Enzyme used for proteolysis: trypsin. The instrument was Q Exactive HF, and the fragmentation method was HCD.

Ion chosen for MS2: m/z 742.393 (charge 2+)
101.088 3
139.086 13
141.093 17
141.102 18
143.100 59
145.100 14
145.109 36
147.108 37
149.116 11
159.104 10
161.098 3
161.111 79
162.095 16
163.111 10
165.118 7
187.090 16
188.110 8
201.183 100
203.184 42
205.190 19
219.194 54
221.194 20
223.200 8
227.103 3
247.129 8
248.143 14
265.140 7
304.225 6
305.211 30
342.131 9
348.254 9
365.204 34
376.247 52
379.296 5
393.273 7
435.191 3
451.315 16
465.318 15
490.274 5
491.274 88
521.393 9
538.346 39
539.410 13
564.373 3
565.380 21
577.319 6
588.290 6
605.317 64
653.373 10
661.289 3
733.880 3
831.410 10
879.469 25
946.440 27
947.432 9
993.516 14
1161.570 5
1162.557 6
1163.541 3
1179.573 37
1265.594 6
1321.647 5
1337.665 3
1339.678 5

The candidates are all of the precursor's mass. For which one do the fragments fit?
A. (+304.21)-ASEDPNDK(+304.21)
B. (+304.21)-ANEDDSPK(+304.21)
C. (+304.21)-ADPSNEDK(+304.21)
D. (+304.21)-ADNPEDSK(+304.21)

(D)
b and y ion matches: 2 for A, 2 for B, 4 for C and 10 for D.

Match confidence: 99%
Peak labels: 305.21 -> cleaved tag; 342.13 -> int(PED); 348.25 -> a1; 376.25 -> b1; 451.32 -> y1; 491.27 -> b2; 538.35 -> y2; 577.32 -> a3; 588.29 -> b3-NH3; 605.32 -> b3; 653.37 -> y3; 733.88 -> prec-NH3 2+; 831.41 -> b5; 879.47 -> y5; 946.44 -> b6; 993.52 -> y6